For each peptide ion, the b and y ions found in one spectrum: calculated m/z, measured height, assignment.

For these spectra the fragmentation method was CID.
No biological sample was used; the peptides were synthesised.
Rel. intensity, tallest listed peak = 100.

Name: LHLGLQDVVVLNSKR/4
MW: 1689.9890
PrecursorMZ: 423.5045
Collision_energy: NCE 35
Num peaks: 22
267.674 1 b5^2
272.508 3 y7^3
305.531 6 y8^3
309.190 9 y5^2
331.703 42 b6^2
343.873 5 y9^3
358.724 25 y6^2
386.559 7 y10^3
389.216 20 b7^2
408.259 100 y7^2
438.751 26 b8^2
457.793 20 y8^2
480.956 1 y13^3
488.285 10 b9^2
506.300 1 b14^3
515.306 90 y9^2
534.340 8 b5
537.819 2 b10^2
579.336 2 y10^2
662.398 4 b6
777.425 10 b7
876.494 1 b8

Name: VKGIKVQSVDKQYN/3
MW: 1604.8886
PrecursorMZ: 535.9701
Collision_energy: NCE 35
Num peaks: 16
228.171 4 b2
296.124 1 y2
398.276 2 b4
470.303 5 b9^2
527.816 5 b10^2
552.278 2 y4
604.817 3 y10^2
655.893 3 b12^2
661.359 2 y11^2
667.305 4 y5
689.870 100 y12^2
737.425 8 b13^2
753.498 3 b7
766.373 1 y6
853.405 3 y7
939.599 1 b9

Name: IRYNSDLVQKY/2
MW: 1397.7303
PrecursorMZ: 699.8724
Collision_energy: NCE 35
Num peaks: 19
270.192 2 b2
310.176 17 y2
431.725 2 b7^2
438.235 6 y3
481.259 3 b8^2
537.303 5 y4
545.288 2 b9^2
547.299 3 b4
609.336 3 b10^2
634.331 3 b5
643.330 1 y10^2
650.387 22 y5
749.358 46 b6
852.446 1 y7
862.442 33 b7
961.510 85 b8
1089.569 100 b9
1129.552 3 y9
1217.664 3 b10

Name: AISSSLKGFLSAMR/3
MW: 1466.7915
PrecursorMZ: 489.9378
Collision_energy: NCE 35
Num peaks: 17
175.119 2 y1
185.128 6 b2
232.618 1 y4^2
289.160 1 y5^2
306.159 1 y2
377.197 3 y3
446.225 4 b5
455.252 3 y8^2
464.229 7 y4
502.792 7 b10^2
511.794 4 y9^2
546.308 4 b11^2
555.310 2 y10^2
577.313 3 y5
598.826 3 y11^2
642.342 100 y12^2
891.493 2 b9

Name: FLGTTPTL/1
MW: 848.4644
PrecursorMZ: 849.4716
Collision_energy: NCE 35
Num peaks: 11
261.160 3 b2
318.181 5 b3
330.202 86 y3
419.229 3 b4
431.250 36 y4
520.277 100 b5
532.298 6 y5
589.319 21 y6
617.329 6 b6
702.403 3 y7
718.377 44 b7